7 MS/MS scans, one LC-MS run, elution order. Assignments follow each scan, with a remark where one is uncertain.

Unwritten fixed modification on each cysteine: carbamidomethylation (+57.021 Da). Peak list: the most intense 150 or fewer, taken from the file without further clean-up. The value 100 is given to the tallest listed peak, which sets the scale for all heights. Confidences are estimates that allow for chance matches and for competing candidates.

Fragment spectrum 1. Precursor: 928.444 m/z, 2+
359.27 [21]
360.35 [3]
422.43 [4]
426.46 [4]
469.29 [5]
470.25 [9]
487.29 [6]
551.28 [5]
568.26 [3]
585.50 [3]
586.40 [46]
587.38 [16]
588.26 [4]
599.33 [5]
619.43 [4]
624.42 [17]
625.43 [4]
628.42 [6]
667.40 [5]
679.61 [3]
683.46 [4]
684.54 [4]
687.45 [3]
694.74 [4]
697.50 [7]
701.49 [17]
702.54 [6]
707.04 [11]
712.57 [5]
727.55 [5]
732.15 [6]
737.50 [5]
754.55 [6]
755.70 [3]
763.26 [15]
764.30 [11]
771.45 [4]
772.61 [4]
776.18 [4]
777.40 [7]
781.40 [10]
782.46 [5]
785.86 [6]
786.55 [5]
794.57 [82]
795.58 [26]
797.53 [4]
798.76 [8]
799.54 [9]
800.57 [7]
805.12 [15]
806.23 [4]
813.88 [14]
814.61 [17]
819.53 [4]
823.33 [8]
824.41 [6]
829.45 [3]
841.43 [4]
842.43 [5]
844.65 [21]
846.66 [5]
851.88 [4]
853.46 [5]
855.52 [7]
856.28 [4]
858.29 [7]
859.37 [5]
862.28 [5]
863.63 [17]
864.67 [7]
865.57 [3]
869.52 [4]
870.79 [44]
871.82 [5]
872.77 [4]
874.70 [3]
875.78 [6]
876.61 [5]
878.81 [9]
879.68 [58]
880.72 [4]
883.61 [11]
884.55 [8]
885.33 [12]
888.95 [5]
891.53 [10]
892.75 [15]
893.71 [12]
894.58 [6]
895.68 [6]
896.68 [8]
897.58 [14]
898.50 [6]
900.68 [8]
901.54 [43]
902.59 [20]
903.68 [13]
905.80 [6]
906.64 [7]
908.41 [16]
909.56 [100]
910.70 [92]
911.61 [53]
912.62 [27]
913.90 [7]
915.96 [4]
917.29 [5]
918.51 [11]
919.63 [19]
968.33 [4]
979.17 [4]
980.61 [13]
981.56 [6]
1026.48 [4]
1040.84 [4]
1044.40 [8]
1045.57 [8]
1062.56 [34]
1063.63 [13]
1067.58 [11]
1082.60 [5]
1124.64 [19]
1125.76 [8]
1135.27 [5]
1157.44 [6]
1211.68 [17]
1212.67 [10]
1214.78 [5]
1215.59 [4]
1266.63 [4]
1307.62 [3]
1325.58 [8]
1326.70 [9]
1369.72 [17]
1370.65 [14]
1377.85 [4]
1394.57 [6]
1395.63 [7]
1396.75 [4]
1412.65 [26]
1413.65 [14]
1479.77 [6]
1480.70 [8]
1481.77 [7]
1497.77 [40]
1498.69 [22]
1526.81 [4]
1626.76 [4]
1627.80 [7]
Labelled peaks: 359.27 y3, 360.35 y3 13C, 469.29 y4-H2O, 470.25 y4-NH3, 487.29 y4, 624.42 y5, 625.43 y5 13C, 628.42 b6-NH3, 707.04 y14 2+, 737.50 y6, 771.45 b8-H2O, 794.57 y7, 795.58 y7 13C, 805.12 y16-H2O 2+, 813.88 y16 2+, 891.53 y8-H2O, 909.56 y8, 919.63 precursor-H2O 2+, 980.61 y9, 981.56 y9 13C, 1045.57 b11-NH3, 1062.56 b11, 1063.63 b11 13C, 1067.58 y10, 1124.64 y11, 1125.76 y11 13C, 1211.68 y12, 1212.67 y12 13C, 1369.72 b14, 1370.65 b14 13C, 1412.65 y14, 1413.65 y14 13C, 1479.77 b15-H2O, 1480.70 b15-NH3, 1481.77 b15-NH3 13C, 1497.77 b15, 1498.69 b15 13C
Best hit: TQTISNSGSAN[Deamidated]GIHQPDK
Assignment confidence: 0.98

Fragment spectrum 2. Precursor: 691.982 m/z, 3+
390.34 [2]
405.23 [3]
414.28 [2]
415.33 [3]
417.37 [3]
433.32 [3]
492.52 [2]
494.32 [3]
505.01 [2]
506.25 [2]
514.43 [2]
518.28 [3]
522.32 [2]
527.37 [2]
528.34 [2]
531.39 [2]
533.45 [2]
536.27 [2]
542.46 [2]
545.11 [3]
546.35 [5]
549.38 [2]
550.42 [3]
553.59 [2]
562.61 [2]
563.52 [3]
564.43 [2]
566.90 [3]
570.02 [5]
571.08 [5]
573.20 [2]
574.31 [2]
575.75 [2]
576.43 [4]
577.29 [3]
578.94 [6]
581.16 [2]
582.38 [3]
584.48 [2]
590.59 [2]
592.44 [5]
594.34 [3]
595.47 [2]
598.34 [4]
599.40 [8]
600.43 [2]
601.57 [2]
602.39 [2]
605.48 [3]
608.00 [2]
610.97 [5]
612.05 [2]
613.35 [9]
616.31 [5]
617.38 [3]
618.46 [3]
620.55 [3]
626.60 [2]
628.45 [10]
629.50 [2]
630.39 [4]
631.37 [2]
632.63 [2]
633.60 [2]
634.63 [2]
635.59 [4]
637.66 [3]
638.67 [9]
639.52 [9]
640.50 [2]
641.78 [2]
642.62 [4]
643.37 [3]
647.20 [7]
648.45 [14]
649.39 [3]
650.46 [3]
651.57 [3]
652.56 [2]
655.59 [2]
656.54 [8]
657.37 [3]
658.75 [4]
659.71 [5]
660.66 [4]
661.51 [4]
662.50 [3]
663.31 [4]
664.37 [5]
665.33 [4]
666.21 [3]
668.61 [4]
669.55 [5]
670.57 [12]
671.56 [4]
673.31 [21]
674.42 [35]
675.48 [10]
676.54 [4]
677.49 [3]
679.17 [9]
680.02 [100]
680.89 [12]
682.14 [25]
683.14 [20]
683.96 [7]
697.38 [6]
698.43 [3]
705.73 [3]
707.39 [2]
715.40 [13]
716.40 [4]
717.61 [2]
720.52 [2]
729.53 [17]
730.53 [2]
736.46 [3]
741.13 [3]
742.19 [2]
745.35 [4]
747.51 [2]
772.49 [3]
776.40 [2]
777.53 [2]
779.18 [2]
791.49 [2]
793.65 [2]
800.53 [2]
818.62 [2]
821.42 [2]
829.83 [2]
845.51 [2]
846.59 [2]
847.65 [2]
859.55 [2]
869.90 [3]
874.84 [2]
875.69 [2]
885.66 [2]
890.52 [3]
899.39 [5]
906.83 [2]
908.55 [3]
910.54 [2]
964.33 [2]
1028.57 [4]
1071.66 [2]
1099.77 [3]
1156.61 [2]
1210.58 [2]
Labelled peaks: 616.31 b7, 648.45 y6, 649.39 y6 13C, 680.02 y12 2+, 715.40 b8, 716.40 b8 13C, 729.53 y13 2+
Best hit: AADGTTVVPPEEEEEEEGGK picked at isotope +1
Assignment confidence: 0.85

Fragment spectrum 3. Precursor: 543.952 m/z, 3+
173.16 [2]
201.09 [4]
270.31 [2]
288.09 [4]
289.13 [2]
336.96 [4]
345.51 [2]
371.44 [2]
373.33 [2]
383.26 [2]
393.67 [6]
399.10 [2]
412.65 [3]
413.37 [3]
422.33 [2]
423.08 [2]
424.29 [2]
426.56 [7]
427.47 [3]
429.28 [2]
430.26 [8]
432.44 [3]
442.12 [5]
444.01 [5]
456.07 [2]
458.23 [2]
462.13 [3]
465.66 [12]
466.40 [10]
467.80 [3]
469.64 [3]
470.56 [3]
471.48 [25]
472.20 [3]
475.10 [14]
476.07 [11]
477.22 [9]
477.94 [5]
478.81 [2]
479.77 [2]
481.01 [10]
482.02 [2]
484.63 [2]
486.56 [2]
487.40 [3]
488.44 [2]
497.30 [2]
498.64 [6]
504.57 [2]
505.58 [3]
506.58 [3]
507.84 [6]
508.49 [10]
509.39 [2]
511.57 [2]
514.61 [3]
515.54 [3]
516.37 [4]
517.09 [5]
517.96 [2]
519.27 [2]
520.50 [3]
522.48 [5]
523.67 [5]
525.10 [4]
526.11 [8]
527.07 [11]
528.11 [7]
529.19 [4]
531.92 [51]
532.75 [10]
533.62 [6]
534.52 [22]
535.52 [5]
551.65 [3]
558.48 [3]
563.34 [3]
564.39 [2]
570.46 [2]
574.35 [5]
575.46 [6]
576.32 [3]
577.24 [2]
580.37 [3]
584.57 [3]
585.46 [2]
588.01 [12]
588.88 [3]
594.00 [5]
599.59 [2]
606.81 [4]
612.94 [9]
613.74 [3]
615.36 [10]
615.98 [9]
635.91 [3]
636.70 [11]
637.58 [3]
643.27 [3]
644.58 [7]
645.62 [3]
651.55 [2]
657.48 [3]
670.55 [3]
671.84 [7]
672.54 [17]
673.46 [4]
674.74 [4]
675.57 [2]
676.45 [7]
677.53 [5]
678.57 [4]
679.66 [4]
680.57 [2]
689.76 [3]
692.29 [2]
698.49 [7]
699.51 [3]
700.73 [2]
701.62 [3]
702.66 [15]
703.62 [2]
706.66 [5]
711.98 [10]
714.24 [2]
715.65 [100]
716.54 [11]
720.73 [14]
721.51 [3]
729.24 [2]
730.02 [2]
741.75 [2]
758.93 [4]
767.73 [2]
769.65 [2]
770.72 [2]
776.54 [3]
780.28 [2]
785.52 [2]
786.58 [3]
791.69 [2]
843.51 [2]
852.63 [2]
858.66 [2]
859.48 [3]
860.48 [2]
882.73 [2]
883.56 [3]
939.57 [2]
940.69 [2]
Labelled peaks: 465.66 y9 2+, 527.07 b11 2+, 615.36 y12 2+, 720.73 y14 2+
Best hit: TSPIEGLSGNPADLEK picked at isotope +2
Assignment confidence: 0.30
Could also be: AESLQQEVEALKER, probability 0.25
The evidence is split between these peptides.

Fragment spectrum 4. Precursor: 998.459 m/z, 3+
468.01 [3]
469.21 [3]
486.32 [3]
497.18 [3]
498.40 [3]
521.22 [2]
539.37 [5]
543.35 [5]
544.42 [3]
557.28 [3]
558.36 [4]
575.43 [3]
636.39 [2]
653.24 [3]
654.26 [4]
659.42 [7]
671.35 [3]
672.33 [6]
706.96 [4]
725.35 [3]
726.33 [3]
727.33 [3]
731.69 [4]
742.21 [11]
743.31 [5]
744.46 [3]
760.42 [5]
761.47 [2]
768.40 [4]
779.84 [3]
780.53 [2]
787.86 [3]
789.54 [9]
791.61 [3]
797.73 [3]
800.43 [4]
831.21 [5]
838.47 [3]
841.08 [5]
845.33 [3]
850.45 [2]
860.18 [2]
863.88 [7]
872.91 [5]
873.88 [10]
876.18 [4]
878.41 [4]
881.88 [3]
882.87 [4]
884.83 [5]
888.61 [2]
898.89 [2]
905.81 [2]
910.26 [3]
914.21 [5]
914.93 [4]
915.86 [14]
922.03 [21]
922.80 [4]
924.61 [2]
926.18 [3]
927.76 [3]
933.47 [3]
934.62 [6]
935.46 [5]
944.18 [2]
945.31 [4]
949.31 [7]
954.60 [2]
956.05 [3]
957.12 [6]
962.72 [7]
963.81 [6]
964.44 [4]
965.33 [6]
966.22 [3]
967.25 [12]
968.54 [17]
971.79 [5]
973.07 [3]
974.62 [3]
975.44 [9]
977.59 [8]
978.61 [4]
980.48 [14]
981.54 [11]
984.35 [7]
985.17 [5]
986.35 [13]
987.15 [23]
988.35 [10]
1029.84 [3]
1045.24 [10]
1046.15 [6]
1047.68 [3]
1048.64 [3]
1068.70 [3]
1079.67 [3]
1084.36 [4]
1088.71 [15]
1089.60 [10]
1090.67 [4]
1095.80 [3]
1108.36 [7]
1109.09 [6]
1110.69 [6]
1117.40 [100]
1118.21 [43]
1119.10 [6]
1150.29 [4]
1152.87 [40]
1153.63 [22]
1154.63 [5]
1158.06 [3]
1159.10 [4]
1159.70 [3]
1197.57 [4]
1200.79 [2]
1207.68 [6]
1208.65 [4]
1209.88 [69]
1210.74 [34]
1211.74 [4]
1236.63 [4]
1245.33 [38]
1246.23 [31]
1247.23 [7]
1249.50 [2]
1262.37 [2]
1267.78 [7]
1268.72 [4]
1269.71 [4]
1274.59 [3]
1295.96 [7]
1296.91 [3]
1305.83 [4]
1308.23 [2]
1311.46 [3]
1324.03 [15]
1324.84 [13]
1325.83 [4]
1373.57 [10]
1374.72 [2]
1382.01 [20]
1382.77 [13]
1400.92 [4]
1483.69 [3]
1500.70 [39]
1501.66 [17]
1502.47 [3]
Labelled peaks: 659.42 y6, 742.21 b8-H2O, 1045.24 y18 2+, 1047.68 y9, 1088.71 y19 2+, 1117.40 y20 2+, 1152.87 y21 2+, 1209.88 y22 2+, 1245.33 y23 2+, 1311.46 b13, 1324.03 y25 2+, 1382.01 y26 2+
Best hit: TEDGTANAGSDYEFTEGTVIFKPGETQK picked at isotope +1
Assignment confidence: 0.15
Could also be: TEDGTAN[Deamidated]AGSDYEFTEGTVIFKPGETQK, probability 0.10
The 1 Da shift has two readings: isotope or deamidation.

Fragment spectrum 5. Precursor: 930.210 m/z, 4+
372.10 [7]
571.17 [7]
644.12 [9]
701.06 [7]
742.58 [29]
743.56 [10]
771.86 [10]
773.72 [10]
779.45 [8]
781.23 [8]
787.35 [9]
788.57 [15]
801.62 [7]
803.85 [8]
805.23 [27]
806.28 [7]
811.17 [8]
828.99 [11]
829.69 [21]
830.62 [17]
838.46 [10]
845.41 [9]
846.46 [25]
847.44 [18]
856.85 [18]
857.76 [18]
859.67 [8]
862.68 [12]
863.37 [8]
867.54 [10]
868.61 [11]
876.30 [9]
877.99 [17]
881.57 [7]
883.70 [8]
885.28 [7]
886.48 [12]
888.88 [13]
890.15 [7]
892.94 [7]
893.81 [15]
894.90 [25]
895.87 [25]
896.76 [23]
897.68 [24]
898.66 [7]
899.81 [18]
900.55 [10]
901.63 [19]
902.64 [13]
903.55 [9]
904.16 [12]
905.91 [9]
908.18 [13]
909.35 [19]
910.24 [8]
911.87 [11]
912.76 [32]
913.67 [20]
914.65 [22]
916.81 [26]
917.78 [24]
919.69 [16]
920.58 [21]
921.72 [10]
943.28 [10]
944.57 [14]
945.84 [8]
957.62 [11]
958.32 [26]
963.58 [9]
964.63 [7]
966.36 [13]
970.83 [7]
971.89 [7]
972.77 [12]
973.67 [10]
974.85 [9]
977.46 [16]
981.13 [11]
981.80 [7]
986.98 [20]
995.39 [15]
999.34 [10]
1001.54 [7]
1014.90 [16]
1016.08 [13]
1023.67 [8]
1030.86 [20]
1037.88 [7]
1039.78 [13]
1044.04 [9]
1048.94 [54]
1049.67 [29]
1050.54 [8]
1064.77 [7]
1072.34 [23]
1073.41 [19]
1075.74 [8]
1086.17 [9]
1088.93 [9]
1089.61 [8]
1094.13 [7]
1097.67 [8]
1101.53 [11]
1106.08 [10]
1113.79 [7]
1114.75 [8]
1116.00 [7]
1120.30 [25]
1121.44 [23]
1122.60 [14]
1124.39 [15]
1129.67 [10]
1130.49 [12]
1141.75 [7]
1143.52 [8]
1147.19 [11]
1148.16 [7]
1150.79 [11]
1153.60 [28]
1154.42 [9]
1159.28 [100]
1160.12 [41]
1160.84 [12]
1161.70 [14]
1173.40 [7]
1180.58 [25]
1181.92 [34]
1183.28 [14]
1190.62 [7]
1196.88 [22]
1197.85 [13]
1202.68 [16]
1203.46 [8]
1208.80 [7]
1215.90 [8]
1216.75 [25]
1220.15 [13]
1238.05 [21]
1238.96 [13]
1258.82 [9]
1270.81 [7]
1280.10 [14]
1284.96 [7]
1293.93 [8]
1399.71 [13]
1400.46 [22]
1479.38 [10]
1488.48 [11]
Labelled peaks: 372.10 y7 2+, 845.41 b15 2+, 893.81 y17 2+, 958.32 y18 2+, 966.36 b17 2+, 1014.90 y19 2+, 1030.86 b18 2+, 1048.94 y29 3+, 1072.34 y20 2+, 1130.49 b10, 1180.58 y22 2+, 1215.90 b22 2+, 1238.05 y23 2+, 1280.10 b23 2+, 1399.71 y26 2+, 1400.46 y13
Best hit: IEDSQPHIPLIDDTDLEEDAALKQNSSPPSSLN[Deamidated]K
Assignment confidence: 0.55
Could also be: IEDSQPHIPLIDDTDLEEDAALKQN[Deamidated]SSPPSSLNK, probability 0.25; IEDSQPHIPLIDDTDLEEDAALKQ[Deamidated]NSSPPSSLNK, probability 0.10; IEDSQPHIPLIDDTDLEEDAALKQNSSPPSSLNK picked at isotope +1, probability 0.05

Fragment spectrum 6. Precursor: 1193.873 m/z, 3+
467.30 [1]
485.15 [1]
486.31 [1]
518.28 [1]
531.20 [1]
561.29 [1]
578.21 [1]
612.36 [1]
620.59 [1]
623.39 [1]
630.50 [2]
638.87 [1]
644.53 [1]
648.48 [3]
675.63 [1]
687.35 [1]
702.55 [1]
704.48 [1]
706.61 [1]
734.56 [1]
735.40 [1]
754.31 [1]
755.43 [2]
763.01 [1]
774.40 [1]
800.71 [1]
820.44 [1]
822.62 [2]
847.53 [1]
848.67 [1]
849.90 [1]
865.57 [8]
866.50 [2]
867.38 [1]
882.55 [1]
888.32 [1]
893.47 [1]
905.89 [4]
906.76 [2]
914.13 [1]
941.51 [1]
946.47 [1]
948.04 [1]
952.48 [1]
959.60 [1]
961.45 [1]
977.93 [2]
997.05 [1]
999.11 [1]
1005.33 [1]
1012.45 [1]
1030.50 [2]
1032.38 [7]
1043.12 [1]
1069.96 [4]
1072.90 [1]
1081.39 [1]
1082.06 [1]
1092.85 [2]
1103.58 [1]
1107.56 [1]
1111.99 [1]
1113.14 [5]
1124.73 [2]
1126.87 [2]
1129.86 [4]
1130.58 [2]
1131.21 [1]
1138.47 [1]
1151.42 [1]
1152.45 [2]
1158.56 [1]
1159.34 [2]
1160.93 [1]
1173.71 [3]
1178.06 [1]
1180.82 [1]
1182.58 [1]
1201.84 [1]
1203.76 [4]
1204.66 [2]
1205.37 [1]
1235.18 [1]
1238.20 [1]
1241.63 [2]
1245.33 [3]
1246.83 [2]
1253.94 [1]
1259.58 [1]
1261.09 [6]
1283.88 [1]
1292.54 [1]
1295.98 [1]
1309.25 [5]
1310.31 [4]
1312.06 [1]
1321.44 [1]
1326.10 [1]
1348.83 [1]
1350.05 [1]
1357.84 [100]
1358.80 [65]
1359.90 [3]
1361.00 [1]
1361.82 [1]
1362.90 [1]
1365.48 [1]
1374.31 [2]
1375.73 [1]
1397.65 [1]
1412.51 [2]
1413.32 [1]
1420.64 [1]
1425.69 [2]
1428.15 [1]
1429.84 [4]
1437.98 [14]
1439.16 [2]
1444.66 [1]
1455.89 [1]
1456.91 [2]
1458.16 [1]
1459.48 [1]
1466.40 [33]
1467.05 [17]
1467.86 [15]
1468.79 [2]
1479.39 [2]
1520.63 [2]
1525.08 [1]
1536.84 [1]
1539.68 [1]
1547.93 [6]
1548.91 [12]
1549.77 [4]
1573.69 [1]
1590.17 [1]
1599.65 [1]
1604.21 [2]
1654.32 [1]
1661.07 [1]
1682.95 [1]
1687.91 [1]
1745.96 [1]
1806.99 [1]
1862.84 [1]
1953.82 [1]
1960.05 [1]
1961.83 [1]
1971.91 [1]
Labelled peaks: 630.50 b5-H2O, 648.48 b5, 865.57 b7, 866.50 b7 13C, 905.89 y24 3+, 1069.96 y28 3+, 1113.14 y29 3+, 1129.86 y20 2+, 1309.25 y23 2+, 1357.84 y24 2+, 1437.98 y25 2+, 1466.40 y26 2+
Best hit: EIELYGCPPDFPEEEEEEEESSAKPGDIVVR picked at isotope +1
Assignment confidence: 0.30

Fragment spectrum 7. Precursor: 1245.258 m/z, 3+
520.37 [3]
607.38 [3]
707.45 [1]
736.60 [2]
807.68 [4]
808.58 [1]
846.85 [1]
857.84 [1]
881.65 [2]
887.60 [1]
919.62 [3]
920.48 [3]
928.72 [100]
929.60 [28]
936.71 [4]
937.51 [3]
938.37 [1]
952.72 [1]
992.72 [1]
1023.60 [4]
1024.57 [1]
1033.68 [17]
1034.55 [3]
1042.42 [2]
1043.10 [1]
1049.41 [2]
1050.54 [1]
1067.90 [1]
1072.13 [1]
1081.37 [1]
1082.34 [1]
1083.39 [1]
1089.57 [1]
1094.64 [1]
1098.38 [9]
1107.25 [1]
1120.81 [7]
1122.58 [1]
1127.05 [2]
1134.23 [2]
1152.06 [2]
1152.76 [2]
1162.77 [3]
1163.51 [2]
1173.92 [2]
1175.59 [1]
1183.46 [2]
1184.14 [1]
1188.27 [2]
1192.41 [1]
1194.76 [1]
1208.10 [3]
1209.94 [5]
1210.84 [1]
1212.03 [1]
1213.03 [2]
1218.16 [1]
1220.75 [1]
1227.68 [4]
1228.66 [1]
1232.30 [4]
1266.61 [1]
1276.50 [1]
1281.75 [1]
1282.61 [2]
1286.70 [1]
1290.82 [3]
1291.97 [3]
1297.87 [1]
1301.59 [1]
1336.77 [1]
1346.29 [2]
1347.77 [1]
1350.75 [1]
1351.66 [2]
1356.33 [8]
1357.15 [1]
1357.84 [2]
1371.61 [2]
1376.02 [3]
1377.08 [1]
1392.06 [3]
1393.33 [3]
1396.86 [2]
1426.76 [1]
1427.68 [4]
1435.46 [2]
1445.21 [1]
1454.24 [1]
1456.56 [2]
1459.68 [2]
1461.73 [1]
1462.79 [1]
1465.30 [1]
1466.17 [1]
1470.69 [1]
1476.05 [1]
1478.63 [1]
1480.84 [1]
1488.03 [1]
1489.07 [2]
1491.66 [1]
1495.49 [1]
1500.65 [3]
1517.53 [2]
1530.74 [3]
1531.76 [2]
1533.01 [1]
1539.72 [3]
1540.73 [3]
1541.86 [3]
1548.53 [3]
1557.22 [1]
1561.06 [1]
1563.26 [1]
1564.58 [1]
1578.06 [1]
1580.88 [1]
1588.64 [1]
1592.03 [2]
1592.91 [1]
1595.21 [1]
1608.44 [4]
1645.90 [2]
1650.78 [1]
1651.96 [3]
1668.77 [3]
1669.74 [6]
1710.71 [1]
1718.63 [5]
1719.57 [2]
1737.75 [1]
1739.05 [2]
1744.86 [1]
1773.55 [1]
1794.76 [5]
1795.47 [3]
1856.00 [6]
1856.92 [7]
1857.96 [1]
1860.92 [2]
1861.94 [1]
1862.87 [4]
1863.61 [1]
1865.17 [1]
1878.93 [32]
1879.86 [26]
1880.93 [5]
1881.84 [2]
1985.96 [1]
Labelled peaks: 520.37 y4, 607.38 y5, 881.65 b9, 920.48 y8, 928.72 y16 2+, 1023.60 b11, 1024.57 b11 13C, 1033.68 y9, 1034.55 y9 13C, 1098.38 y19 2+, 1162.77 y20 2+, 1356.33 y23 2+, 1530.74 y13, 1531.76 y13 13C, 1539.72 b15, 1540.73 b15 13C, 1668.77 b16, 1718.63 y31 2+, 1856.00 y16, 1856.92 y16 13C, 1878.93 b18, 1879.86 b18 13C
Best hit: QVAPLEN[Deamidated]GAAAEEEEEPIPPMSSYCLLAESPYIK
Assignment confidence: 0.50

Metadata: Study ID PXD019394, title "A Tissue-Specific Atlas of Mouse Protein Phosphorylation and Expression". Source organism: Mus musculus. Recorded for this sample: run type: fraction series; material: brain; extract: whole proteome, in-gel tryptic digest; fraction: 4. The protein sample was treated with trypsin for digestion. The mass spectrometer used was LTQ Orbitrap, with CID as the fragmentation method. Fragments were measured at unit resolution, so match them within 0.5 m/z.